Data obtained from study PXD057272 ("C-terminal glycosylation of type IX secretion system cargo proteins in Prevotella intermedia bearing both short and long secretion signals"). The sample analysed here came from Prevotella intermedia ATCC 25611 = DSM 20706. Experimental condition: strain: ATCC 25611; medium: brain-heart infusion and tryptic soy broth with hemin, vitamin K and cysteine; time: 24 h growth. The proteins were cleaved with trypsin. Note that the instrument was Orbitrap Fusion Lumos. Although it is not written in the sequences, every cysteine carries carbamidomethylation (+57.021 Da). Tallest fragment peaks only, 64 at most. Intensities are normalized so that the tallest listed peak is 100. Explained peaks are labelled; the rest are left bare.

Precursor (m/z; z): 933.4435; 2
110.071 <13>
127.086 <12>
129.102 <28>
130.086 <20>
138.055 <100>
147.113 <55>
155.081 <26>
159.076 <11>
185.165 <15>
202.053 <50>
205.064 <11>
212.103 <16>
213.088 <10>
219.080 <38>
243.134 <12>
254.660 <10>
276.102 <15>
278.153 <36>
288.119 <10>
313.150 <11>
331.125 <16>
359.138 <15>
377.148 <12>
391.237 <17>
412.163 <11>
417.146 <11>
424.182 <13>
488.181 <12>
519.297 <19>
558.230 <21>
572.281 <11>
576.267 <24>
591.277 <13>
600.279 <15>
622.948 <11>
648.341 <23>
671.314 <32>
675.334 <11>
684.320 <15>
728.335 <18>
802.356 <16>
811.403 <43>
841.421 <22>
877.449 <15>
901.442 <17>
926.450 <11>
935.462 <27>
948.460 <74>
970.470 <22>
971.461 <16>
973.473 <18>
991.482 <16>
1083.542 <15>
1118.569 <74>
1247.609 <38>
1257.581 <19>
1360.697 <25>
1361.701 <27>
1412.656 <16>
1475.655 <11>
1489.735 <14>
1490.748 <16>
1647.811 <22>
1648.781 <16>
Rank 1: none found